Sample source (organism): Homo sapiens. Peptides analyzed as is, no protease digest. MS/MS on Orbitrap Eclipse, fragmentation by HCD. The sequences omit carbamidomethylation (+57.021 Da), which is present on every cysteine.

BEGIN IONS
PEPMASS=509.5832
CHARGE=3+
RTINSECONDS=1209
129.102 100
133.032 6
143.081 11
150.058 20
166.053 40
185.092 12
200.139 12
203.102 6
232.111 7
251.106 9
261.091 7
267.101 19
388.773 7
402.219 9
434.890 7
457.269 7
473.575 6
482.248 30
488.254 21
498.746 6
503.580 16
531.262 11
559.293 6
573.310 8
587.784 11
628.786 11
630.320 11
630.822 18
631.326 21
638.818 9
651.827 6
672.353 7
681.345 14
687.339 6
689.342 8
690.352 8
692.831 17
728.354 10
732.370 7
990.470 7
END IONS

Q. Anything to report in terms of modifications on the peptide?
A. Yes, this peptide carries oxidation on M13.

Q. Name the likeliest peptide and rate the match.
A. AAKMEVKKCVDTM[Oxidation]
P(correct): 99%
Other possibilities: none close

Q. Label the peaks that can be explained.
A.
| m/z | ion |
|---|---|
| 143.081 | b2 |
| 166.053 | y1 |
| 203.102 | y2-CH4SO |
| 267.101 | y2 |
| 402.219 | b4 |
| 488.254 | p-CH4SO+++ |
| 498.746 | y8++ |
| 503.580 | p-H2O+++ |
| 531.262 | b5 |
| 573.310 | b10++ |
| 628.786 | y10++ |
| 630.320 | b6 |
| 630.822 | b11++ |
| 631.326 | b11++ M+1 |
| 672.353 | b12-H2O++ |
| 681.345 | b12++ |
| 692.831 | y11++ |
| 728.354 | y12++ |